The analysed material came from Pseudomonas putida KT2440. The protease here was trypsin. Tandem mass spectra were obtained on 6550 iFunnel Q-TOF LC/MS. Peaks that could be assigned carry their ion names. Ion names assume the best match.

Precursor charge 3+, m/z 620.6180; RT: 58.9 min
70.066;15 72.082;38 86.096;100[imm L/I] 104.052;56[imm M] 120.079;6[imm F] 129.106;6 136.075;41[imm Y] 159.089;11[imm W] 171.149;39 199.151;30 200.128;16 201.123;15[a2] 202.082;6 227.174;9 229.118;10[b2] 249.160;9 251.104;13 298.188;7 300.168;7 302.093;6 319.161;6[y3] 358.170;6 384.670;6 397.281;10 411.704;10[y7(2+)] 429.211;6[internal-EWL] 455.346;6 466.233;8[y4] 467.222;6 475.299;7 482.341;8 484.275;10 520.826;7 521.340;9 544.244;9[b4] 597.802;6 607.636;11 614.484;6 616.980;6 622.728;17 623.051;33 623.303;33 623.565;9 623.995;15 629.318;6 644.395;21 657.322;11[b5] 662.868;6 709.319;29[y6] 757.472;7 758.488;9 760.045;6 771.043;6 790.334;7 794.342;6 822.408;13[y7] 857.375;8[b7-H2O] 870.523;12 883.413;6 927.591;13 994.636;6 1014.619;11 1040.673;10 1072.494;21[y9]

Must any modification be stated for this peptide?
No, nothing to report.

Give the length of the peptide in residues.
15 residues.

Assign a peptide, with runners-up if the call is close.
IDEWLMSYLNEFDGK, 0.99

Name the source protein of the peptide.
Chaperone protein HtpG (htpG, Q88FB9), residues 470 to 484.

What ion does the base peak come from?
The ion observed at m/z 86.096 is imm L/I. It represents the immonium ion of leucine or isoleucine.

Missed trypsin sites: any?
Count: 0.

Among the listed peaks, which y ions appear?
y3, y4, y6, y7 and y9.